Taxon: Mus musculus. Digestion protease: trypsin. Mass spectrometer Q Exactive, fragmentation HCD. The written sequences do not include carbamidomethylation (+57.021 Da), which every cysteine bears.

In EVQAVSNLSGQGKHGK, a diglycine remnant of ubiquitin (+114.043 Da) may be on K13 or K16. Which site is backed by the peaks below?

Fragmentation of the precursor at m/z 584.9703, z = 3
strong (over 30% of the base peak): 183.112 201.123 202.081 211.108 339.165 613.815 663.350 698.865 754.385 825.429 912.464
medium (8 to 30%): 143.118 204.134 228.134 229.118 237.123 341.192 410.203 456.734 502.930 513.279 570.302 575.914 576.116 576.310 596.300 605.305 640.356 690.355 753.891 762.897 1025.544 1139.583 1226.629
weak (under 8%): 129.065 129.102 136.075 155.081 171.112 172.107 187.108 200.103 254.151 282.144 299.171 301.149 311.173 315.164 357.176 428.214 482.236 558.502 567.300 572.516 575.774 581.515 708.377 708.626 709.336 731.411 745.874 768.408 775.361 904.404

Checked against y2 at 204.134 and y3 at 341.192: K13 fits, no fit for K16. The site is K13: EVQAVSNLSGQGK(+114.04)HGK.

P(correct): 99%
Ions assigned:
129.102 → y1-H2O
143.118 → internal AV-CO
171.112 → internal AV
172.107 → internal QA-CO
187.108 → y2-NH3
200.103 → internal QA
201.123 → a2
202.081 → internal SN
204.134 → y2
211.108 → b2-H2O
228.134 → internal VQ
229.118 → b2
299.171 → internal VQA
301.149 → internal VSN
315.164 → internal SNL
339.165 → b3-H2O
341.192 → y3
357.176 → b3
410.203 → b4-H2O
428.214 → b4
456.734 → y8++
513.279 → y9++
570.302 → y10++
596.300 → b6-H2O
605.305 → y11-NH3++
613.815 → y11++
640.356 → y5
663.350 → y12++
690.355 → y13-NH3++
698.865 → y13++
753.891 → y14-H2O++
754.385 → y14-NH3++
762.897 → y14++
768.408 → y6
825.429 → y7
912.464 → y8
1025.544 → y9
1139.583 → y10
1226.629 → y11